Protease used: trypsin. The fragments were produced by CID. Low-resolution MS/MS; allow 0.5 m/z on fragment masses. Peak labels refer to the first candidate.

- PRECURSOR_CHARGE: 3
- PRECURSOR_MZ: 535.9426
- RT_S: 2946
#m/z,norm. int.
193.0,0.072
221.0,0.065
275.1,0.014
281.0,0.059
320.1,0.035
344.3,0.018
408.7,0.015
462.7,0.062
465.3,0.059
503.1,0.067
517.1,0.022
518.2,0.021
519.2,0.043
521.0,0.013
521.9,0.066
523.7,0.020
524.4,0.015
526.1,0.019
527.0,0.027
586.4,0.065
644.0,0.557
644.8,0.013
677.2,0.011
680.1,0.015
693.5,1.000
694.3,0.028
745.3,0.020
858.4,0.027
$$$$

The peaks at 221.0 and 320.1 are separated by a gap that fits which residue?
The step is 99.1; valine (V) has residue mass 99.1 and matches it.

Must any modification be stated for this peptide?
No modifications to list.

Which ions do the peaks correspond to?
693.5 (y12²⁺), 644.0 (y11²⁺), 193.0 (a2), 521.9 (y9²⁺), 586.4 (y10²⁺), 221.0 (b2), 462.7 (y12³⁺), 465.3 (y8²⁺), 519.2 (y4), 320.1 (b3), 517.1 (y13³⁺), 677.2 (b6)

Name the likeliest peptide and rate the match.
1) GYVDEIIEPADTRK - 99%

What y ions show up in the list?
y4, y8, y9, y10, y11, y12 and y13.

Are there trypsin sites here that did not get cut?
1, after R13.

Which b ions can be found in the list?
b2, b3 and b6.